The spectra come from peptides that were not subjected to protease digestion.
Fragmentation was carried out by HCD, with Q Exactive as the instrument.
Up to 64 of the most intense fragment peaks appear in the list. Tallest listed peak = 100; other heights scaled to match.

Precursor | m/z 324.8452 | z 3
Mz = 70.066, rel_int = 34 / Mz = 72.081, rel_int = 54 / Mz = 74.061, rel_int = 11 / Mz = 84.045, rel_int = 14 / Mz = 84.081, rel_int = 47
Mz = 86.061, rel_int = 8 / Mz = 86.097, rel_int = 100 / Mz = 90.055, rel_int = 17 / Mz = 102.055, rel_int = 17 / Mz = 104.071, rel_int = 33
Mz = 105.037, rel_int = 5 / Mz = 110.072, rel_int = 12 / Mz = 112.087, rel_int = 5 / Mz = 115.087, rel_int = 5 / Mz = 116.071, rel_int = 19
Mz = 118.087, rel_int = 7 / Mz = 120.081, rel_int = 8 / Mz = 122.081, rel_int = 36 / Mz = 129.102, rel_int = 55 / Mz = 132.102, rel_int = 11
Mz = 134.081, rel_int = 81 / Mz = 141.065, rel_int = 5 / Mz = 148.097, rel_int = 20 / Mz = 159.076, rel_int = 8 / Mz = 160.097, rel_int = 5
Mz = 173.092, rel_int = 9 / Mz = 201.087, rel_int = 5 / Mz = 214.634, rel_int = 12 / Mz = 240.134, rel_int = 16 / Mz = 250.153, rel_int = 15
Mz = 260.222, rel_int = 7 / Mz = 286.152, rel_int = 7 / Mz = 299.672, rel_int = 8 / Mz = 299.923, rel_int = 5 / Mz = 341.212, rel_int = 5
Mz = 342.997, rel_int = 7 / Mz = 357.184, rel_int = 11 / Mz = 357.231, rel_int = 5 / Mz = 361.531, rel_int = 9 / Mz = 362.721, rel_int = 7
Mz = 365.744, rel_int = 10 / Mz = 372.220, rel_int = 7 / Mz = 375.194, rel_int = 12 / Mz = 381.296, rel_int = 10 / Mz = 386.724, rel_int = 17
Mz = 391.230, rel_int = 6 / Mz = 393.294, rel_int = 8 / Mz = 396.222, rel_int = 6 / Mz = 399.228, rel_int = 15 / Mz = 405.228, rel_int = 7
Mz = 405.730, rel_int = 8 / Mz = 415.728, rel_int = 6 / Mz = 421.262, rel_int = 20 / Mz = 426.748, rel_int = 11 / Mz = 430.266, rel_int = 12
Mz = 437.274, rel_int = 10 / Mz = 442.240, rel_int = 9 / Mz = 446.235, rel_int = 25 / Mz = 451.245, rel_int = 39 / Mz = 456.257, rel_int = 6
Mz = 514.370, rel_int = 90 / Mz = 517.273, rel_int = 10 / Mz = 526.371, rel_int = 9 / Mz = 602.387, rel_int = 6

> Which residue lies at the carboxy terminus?
A = alanine.

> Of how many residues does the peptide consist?
It has 9 residues.

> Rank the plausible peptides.
AERVAAERA
Confidence: confident, 99%

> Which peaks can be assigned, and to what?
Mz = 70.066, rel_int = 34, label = ? / Mz = 72.081, rel_int = 54, label = immonium V / Mz = 74.061, rel_int = 11, label = ? / Mz = 84.045, rel_int = 14, label = immonium E-H2O / Mz = 84.081, rel_int = 47, label = ?
Mz = 86.061, rel_int = 8, label = ? / Mz = 86.097, rel_int = 100, label = ? / Mz = 90.055, rel_int = 17, label = y1 / Mz = 102.055, rel_int = 17, label = immonium E / Mz = 104.071, rel_int = 33, label = ?
Mz = 105.037, rel_int = 5, label = ? / Mz = 110.072, rel_int = 12, label = ? / Mz = 112.087, rel_int = 5, label = immonium R-NH3 / Mz = 115.087, rel_int = 5, label = ? / Mz = 116.071, rel_int = 19, label = ?
Mz = 118.087, rel_int = 7, label = ? / Mz = 120.081, rel_int = 8, label = ? / Mz = 122.081, rel_int = 36, label = ? / Mz = 129.102, rel_int = 55, label = ? / Mz = 132.102, rel_int = 11, label = ?
Mz = 134.081, rel_int = 81, label = ? / Mz = 141.065, rel_int = 5, label = ? / Mz = 148.097, rel_int = 20, label = ? / Mz = 159.076, rel_int = 8, label = ? / Mz = 160.097, rel_int = 5, label = ?
Mz = 173.092, rel_int = 9, label = a2 / Mz = 201.087, rel_int = 5, label = b2 / Mz = 214.634, rel_int = 12, label = ? / Mz = 240.134, rel_int = 16, label = ? / Mz = 250.153, rel_int = 15, label = ?
Mz = 260.222, rel_int = 7, label = ? / Mz = 286.152, rel_int = 7, label = ? / Mz = 299.672, rel_int = 8, label = b6^2 / Mz = 299.923, rel_int = 5, label = ? / Mz = 341.212, rel_int = 5, label = ?
Mz = 342.997, rel_int = 7, label = ? / Mz = 357.184, rel_int = 11, label = b3 / Mz = 357.231, rel_int = 5, label = ? / Mz = 361.531, rel_int = 9, label = ? / Mz = 362.721, rel_int = 7, label = ?
Mz = 365.744, rel_int = 10, label = ? / Mz = 372.220, rel_int = 7, label = ? / Mz = 375.194, rel_int = 12, label = y3 / Mz = 381.296, rel_int = 10, label = ? / Mz = 386.724, rel_int = 17, label = y7^2
Mz = 391.230, rel_int = 6, label = ? / Mz = 393.294, rel_int = 8, label = ? / Mz = 396.222, rel_int = 6, label = ? / Mz = 399.228, rel_int = 15, label = ? / Mz = 405.228, rel_int = 7, label = ?
Mz = 405.730, rel_int = 8, label = ? / Mz = 415.728, rel_int = 6, label = ? / Mz = 421.262, rel_int = 20, label = ? / Mz = 426.748, rel_int = 11, label = ? / Mz = 430.266, rel_int = 12, label = ?
Mz = 437.274, rel_int = 10, label = ? / Mz = 442.240, rel_int = 9, label = b8^2 / Mz = 446.235, rel_int = 25, label = y4 / Mz = 451.245, rel_int = 39, label = y8^2 / Mz = 456.257, rel_int = 6, label = b4
Mz = 514.370, rel_int = 90, label = ? / Mz = 517.273, rel_int = 10, label = y5 / Mz = 526.371, rel_int = 9, label = ? / Mz = 602.387, rel_int = 6, label = ?

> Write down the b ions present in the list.
b2, b3, b4, b6 and b8.

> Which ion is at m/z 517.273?
Assignment for m/z 517.273: y5, i.e. the last 5 residues (AAERA), charge 1+.

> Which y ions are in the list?
y1, y3, y4, y5, y7 and y8.